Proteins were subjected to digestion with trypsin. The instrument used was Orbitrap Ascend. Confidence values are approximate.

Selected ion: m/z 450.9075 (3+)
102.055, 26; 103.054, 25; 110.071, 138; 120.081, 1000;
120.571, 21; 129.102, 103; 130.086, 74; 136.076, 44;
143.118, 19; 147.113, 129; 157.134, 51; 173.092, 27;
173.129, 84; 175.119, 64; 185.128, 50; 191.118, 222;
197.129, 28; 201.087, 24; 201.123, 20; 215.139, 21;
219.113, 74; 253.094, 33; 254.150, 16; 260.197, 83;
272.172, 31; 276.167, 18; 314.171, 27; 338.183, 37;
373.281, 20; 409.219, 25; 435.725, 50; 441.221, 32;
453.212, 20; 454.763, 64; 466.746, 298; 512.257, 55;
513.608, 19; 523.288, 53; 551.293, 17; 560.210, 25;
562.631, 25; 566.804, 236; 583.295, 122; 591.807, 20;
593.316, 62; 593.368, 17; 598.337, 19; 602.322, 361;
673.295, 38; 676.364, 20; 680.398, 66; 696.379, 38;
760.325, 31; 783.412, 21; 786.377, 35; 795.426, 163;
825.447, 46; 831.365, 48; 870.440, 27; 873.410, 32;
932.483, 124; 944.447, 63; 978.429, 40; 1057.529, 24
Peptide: FASIHDSGYLLK
Probability correct: 99%
Elemental formula: C63H95N15O18
Precursor mass error: +2.0 ppm
Matched intensity: 73%
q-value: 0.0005
Residues whose order the peaks leave open: G8-Y9
Peak identities:
y1	147.113
y2	260.197
y3	373.281
y5	593.368
y6	680.398
y7	795.426
y8	932.483
y8++	466.746
y9++	523.288
y10++	566.804
y11++	602.322
b2	219.113
b9	978.429
y1-H2O	129.102
y1-NH3	130.086
y11-H2O++	593.316
a2	191.118
internal SI-CO	173.129
internal SI	201.123
internal HD	253.094
internal SIH	338.183
internal ASIH	409.219
internal SIHD	453.212
Imm-H	110.071
Imm-F	120.081
Imm-Y	136.076